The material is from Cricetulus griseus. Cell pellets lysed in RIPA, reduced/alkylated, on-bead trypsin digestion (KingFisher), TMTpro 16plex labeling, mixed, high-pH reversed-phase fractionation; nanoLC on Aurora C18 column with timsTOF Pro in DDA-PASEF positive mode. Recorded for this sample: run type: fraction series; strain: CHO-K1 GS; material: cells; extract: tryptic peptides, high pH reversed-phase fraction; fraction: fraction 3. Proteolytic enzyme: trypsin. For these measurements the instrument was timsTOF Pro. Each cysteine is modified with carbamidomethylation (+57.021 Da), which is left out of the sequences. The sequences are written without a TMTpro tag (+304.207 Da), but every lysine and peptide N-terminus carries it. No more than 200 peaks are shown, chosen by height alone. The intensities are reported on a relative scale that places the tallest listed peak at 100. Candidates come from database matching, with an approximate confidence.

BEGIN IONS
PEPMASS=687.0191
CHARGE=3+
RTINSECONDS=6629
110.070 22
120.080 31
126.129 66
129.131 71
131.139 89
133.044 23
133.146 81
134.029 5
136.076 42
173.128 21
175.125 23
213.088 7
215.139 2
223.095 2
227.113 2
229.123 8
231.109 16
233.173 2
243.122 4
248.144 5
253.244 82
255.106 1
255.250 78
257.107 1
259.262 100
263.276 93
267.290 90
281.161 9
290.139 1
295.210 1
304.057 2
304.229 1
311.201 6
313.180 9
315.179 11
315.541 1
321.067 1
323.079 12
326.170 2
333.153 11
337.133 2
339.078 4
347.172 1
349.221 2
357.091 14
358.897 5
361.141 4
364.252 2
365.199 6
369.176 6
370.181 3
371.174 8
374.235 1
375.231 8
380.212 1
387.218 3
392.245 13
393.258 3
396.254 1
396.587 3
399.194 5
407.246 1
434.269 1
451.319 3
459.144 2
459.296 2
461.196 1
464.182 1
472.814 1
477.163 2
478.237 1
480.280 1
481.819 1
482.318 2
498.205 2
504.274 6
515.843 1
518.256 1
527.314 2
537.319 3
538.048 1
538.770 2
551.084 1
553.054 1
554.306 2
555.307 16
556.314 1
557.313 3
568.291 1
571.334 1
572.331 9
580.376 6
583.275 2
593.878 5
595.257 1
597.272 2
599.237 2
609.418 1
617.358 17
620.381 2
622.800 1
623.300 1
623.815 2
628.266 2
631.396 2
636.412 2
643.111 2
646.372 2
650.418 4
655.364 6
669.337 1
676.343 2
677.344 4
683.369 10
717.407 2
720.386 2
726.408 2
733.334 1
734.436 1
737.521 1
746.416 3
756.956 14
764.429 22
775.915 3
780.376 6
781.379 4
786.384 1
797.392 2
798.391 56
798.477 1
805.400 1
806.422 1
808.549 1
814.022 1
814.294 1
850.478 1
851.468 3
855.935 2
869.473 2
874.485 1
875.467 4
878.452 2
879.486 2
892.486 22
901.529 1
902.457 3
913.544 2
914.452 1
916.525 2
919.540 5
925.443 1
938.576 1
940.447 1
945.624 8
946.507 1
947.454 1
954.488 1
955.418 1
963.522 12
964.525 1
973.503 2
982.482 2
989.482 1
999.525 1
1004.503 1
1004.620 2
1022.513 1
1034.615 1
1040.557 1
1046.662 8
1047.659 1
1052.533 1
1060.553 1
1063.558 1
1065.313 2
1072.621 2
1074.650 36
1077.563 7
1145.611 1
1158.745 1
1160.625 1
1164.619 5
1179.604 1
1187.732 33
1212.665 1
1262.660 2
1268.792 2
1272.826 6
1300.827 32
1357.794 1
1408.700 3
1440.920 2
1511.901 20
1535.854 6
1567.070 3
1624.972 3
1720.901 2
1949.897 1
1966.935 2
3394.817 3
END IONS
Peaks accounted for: 375.23 [y3], 504.27 [y4], 617.36 [y5], 764.43 [y6], 892.49 [y7], 963.52 [y8], 1077.56 [y9], 392.25 [b1], 555.31 [b2], 683.37 [b3], 798.39 [b4], 982.48 [b6], 746.42 [y6-H2O], 875.47 [y7-NH3], 780.38 [b4-H2O], 364.25 [a1], 527.31 [a2], 655.36 [a3], 347.17 [internal AQF], 518.26 [internal QFLE], 120.08 [imm F], 136.08 [imm Y], 126.13 [reporter], 129.13 [reporter], 131.14 [reporter], 133.15 [reporter], 556.31 [b2 isotope], 781.38 [b4-H2O isotope], 964.53 [y8 isotope]
Top hit: SYQDPSNAQFLESIR
Confidence: very strong
PTMs: only the fixed ones; Calculated mass: 2058.0343 Da; Precursor mass error: +0.6 ppm; Protein match: NSFL1 cofactor p47 (Nsfl1c, G3H6Y6); Neutral mass: 2058.035 Da; Residues the ladder does not order: P5-S6, S13-R15